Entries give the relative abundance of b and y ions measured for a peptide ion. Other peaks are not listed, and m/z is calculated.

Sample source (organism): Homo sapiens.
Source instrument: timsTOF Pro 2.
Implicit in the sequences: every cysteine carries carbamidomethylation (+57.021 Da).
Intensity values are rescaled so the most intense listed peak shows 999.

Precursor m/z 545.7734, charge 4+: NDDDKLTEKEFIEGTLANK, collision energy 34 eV
m/z 261.156 intensiteit 547 y2
m/z 332.193 intensiteit 531 y3
m/z 423.240 intensiteit 218 y8²⁺
m/z 445.277 intensiteit 999 y4
m/z 546.325 intensiteit 351 y5
m/z 588.226 intensiteit 691 b5
m/z 594.773 intensiteit 372 b10²⁺
m/z 603.346 intensiteit 659 y6
m/z 668.307 intensiteit 494 b11²⁺
m/z 701.310 intensiteit 367 b6
m/z 732.389 intensiteit 202 y7
m/z 740.388 intensiteit 186 y13²⁺
m/z 789.370 intensiteit 345 b13²⁺
m/z 796.930 intensiteit 356 y14²⁺
m/z 802.358 intensiteit 356 b7
m/z 918.491 intensiteit 383 y16²⁺
m/z 931.400 intensiteit 229 b8
m/z 992.541 intensiteit 271 y9
m/z 1249.679 intensiteit 367 y11
m/z 1335.606 intensiteit 298 b11

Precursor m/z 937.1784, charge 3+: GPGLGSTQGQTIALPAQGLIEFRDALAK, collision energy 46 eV
m/z 382.208 intensiteit 289 b5
m/z 402.271 intensiteit 401 y4
m/z 469.241 intensiteit 697 b6
m/z 531.801 intensiteit 592 y9²⁺
m/z 570.288 intensiteit 519 b7
m/z 588.343 intensiteit 256 y10²⁺
m/z 698.347 intensiteit 322 b8
m/z 716.401 intensiteit 361 y13²⁺
m/z 755.368 intensiteit 368 b9
m/z 764.928 intensiteit 559 y14²⁺
m/z 883.427 intensiteit 835 b10
m/z 913.530 intensiteit 460 y17²⁺
m/z 949.510 intensiteit 72 y8
m/z 964.054 intensiteit 999 y18²⁺
m/z 984.474 intensiteit 519 b11
m/z 1028.083 intensiteit 539 y19²⁺
m/z 1056.594 intensiteit 670 y20²⁺
m/z 1062.594 intensiteit 322 y9
m/z 1097.559 intensiteit 486 b12
m/z 1120.624 intensiteit 283 y21²⁺
m/z 1168.596 intensiteit 283 b13
m/z 1171.147 intensiteit 467 y22²⁺
m/z 1204.632 intensiteit 388 b24²⁺
m/z 1214.663 intensiteit 493 y23²⁺
m/z 1232.700 intensiteit 125 y11
m/z 1240.151 intensiteit 217 b25²⁺
m/z 1243.174 intensiteit 618 y24²⁺
m/z 1281.680 intensiteit 473 b14
m/z 1332.211 intensiteit 335 b27²⁺
m/z 1528.848 intensiteit 256 y14

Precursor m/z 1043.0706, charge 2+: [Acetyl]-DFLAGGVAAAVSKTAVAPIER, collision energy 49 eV
m/z 514.298 intensiteit 654 y4
m/z 585.336 intensiteit 875 y5
m/z 684.404 intensiteit 442 y6
m/z 755.441 intensiteit 398 y7
m/z 856.489 intensiteit 999 y8
m/z 1014.525 intensiteit 601 b11
m/z 1071.616 intensiteit 300 y10
m/z 1229.652 intensiteit 486 b13
m/z 1330.700 intensiteit 230 b14
m/z 1401.737 intensiteit 424 b15
m/z 1571.843 intensiteit 177 b17

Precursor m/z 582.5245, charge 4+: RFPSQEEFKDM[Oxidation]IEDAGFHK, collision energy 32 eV
m/z 488.262 intensiteit 287 y4
m/z 559.299 intensiteit 744 y5
m/z 575.288 intensiteit 999 b9²⁺
m/z 616.320 intensiteit 882 b5
m/z 632.801 intensiteit 680 b10²⁺
m/z 674.326 intensiteit 808 y6
m/z 706.319 intensiteit 457 b11²⁺
m/z 727.343 intensiteit 776 y12²⁺
m/z 745.363 intensiteit 967 b6
m/z 803.368 intensiteit 531 y7
m/z 856.385 intensiteit 595 y14²⁺
m/z 874.405 intensiteit 638 b7
m/z 916.452 intensiteit 404 y8
m/z 1021.474 intensiteit 670 b8
m/z 1022.459 intensiteit 468 b17²⁺
m/z 1149.569 intensiteit 553 b9

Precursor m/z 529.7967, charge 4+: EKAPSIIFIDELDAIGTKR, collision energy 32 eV
m/z 404.262 intensiteit 903 y3
m/z 426.235 intensiteit 391 b4
m/z 437.261 intensiteit 860 y8²⁺
m/z 461.283 intensiteit 625 y4
m/z 513.267 intensiteit 625 b5
m/z 574.367 intensiteit 999 y5
m/z 615.838 intensiteit 895 y11²⁺
m/z 626.351 intensiteit 504 b6
m/z 645.404 intensiteit 834 y6
m/z 739.435 intensiteit 686 b7
m/z 760.431 intensiteit 400 y7
m/z 873.515 intensiteit 808 y8
m/z 1002.558 intensiteit 487 y9
m/z 1117.585 intensiteit 356 y10

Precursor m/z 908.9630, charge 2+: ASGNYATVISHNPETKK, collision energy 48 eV
m/z 376.255 intensiteit 279 y3
m/z 493.204 intensiteit 372 b5
m/z 505.298 intensiteit 999 y4
m/z 602.351 intensiteit 517 y5
m/z 665.289 intensiteit 635 b7
m/z 716.394 intensiteit 432 y6
m/z 764.357 intensiteit 618 b8
m/z 853.453 intensiteit 567 y7
m/z 877.441 intensiteit 339 b9
m/z 940.485 intensiteit 372 y8
m/z 964.473 intensiteit 483 b10
m/z 1053.569 intensiteit 474 y9
m/z 1101.532 intensiteit 339 b11
m/z 1152.637 intensiteit 449 y10
m/z 1215.575 intensiteit 576 b12
m/z 1253.685 intensiteit 398 y11
m/z 1324.722 intensiteit 330 y12
m/z 1487.785 intensiteit 152 y13
m/z 1542.718 intensiteit 313 b15

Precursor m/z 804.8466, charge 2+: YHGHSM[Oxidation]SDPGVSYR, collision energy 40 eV
m/z 358.151 intensiteit 75 b3
m/z 425.214 intensiteit 291 y3
m/z 495.210 intensiteit 549 b4
m/z 524.283 intensiteit 375 y4
m/z 582.242 intensiteit 450 b5
m/z 678.357 intensiteit 999 y6
m/z 729.277 intensiteit 516 b6
m/z 931.336 intensiteit 483 b8
m/z 1114.483 intensiteit 150 y10
m/z 1184.479 intensiteit 291 b11
m/z 1308.564 intensiteit 591 y12

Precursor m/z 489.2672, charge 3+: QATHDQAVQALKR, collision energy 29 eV
m/z 303.214 intensiteit 406 y2
m/z 341.151 intensiteit 692 b6²⁺
m/z 357.735 intensiteit 335 y6²⁺
m/z 376.670 intensiteit 489 b7²⁺
m/z 416.298 intensiteit 230 y3
m/z 426.204 intensiteit 445 b8²⁺
m/z 487.335 intensiteit 999 y4
m/z 490.233 intensiteit 928 b9²⁺
m/z 553.237 intensiteit 252 b5
m/z 583.325 intensiteit 445 y10²⁺
m/z 615.394 intensiteit 834 y5
m/z 633.849 intensiteit 307 y11²⁺
m/z 646.341 intensiteit 708 b12²⁺
m/z 669.368 intensiteit 60 y12²⁺
m/z 681.295 intensiteit 335 b6
m/z 714.462 intensiteit 55 y6
m/z 752.332 intensiteit 285 b7
m/z 785.499 intensiteit 154 y7
m/z 851.401 intensiteit 390 b8
m/z 913.558 intensiteit 346 y8
m/z 1028.585 intensiteit 335 y9
m/z 1163.580 intensiteit 148 b11

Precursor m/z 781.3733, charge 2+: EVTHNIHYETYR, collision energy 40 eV
m/z 330.166 intensiteit 738 b3
m/z 439.230 intensiteit 749 y3
m/z 467.225 intensiteit 654 b4
m/z 568.273 intensiteit 773 y4
m/z 581.268 intensiteit 500 b5
m/z 694.352 intensiteit 916 b6
m/z 731.336 intensiteit 856 y5
m/z 831.411 intensiteit 951 b7
m/z 868.395 intensiteit 999 y6
m/z 981.479 intensiteit 809 y7
m/z 1095.522 intensiteit 820 y8
m/z 1123.517 intensiteit 606 b9
m/z 1232.581 intensiteit 714 y9